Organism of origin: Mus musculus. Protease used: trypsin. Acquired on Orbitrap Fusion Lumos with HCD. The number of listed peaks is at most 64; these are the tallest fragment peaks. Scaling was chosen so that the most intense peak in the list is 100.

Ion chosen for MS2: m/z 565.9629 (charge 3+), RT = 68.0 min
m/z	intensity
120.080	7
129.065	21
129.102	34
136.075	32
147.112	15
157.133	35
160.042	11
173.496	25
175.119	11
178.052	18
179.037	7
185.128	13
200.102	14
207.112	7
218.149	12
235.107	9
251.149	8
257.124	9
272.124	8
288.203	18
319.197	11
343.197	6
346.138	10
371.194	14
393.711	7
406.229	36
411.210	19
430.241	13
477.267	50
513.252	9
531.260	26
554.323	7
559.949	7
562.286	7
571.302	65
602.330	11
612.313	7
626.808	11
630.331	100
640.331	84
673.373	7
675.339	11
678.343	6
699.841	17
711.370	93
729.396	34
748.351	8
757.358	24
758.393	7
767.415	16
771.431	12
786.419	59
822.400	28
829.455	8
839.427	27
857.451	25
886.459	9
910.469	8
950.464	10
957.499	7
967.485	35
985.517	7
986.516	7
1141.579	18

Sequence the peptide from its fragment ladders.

Precursor: m/z 565.9629; charge: 3+; neutral mass: 1694.867 Da.

y series | from C-terminus | start H2O + H+ (19.018):
y1 147.112: +128.094 = K
y2 218.149: +71.037 = A
y3 319.197: +101.048 = T
y4 406.229: +87.032 = S
y5 477.267: +71.038 = A
y6 640.331: +163.064 = Y
y7 711.370: +71.039 = A
y8 839.427: +128.057 = Q
y9 910.469: +71.042 = A
y10 967.485: +57.016 = G
Step from the last y ion to MH+: 728.39 = residues left unassigned

b ladder from the N-terminus, baseline proton = 1.007:
b? 531.260: +530.253 = residues left unassigned
b? 630.331: +99.071 = V
b? 729.396: +99.065 = V
b? 786.419: +57.023 = G
b? 857.451: +71.032 = A
b? 985.517: +128.066 = Q

Result: [530.253]VVGAQAYASTAK, incomplete where a mass is shown.

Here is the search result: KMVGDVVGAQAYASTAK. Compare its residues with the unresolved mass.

KMVGD weighs 530.252, for the gap of 530.253.
Its calculated mass is 1694.866 Da, and the precursor gives 1694.867.

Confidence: 99%
Marked peaks: 129.065 -> int. GA; 129.102 -> y1-H2O; 136.075 -> Y immonium; 147.112 -> y1; 200.102 -> int. AQ; 207.112 -> int. AY-CO; 218.149 -> y2; 235.107 -> int. AY; 257.124 -> b5-H2O^2; 272.124 -> int. VGD; 319.197 -> y3; 371.194 -> int. VGDV; 393.711 -> b8^2; 406.229 -> y4; 411.210 -> y8-H2O^2; 477.267 -> y5; 513.252 -> b5-H2O; 531.260 -> b5; 602.330 -> a6; 612.313 -> b6-H2O; 630.331 -> b6; 640.331 -> y6; 711.370 -> y7; 729.396 -> b7; 786.419 -> b8; 822.400 -> y8-NH3; 829.455 -> a9; 839.427 -> y8; 857.451 -> b9; 910.469 -> y9; 950.464 -> y10-NH3; 967.485 -> y10; 985.517 -> b10; 986.516 -> b10+i